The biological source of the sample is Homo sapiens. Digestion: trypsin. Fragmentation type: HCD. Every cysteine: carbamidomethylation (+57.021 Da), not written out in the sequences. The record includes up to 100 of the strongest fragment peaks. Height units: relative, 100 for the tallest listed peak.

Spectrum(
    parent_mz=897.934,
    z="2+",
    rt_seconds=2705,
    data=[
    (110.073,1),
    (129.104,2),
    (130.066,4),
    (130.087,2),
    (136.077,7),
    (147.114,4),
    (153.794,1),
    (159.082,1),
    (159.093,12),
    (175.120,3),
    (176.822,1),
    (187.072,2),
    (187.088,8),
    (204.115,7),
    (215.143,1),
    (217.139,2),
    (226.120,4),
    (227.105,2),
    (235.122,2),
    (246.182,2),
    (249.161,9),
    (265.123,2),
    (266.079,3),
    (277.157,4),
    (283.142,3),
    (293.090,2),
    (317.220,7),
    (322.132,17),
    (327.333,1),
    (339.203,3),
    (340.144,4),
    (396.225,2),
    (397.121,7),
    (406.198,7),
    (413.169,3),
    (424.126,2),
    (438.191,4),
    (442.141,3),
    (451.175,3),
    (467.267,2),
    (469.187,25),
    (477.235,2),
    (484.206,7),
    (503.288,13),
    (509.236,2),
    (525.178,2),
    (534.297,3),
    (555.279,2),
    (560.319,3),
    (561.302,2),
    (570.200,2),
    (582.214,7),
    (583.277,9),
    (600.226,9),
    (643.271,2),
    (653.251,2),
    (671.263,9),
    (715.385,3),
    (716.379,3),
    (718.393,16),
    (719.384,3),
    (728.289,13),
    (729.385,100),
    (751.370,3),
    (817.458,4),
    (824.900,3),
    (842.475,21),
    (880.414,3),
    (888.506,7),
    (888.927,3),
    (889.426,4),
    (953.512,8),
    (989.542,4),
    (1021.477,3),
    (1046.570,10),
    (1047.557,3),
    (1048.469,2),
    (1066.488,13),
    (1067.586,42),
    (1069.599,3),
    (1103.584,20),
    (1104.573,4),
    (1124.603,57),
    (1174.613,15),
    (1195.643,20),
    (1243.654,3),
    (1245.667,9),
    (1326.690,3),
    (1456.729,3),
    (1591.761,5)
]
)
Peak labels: 729.385 (y7) | 1124.603 (y11) | 1067.586 (y10) | 469.187 (b3) | 842.475 (y8) | 1195.643 (y12) | 322.132 (b2-H2O) | 503.288 (y5) | 1066.488 (b9) | 728.289 (b6) | 159.093 (imm(W)) | 600.226 (b4) | 583.277 (PEGEAV internal) | 671.263 (b5) | 953.512 (y9-NH3) | 582.214 (b4-H2O) | 317.220 (y3) | 484.206 (PEGEA internal) | 1591.761 (y15-NH3) | 147.114 (y1) | 889.426 (p-NH3^2) | 340.144 (b2) | 226.120 (PQ internal) | 413.169 (PEGE internal) | 888.927 (p-H2O^2) | 1326.690 (y13) | 451.175 (b3-H2O) | 534.297 (y10^2) | 283.142 (GPQ internal) | 1048.469 (b9-H2O) | 653.251 (b5-H2O) | 129.104 (y1-H2O) | 130.087 (y1-NH3) | 643.271 (a5) | 246.182 (y2) | 396.225 (GPQL internal) | 227.105 (PE internal) | 187.072 (EG internal) | 110.073 (imm(H))
Suggested sequence: WH(ox)EMAGPQLPEGEAVK
How sure: likely, 70%
Other contenders: W(ox)HEMAGPQLPEGEAVK (long shot, 30%)
The doubt is over which residue is modified.
Protein match: Mesoderm induction early response protein 2 (MIER2, Q8N344) | Species: Homo sapiens | Measured neutral mass: 1793.853 Da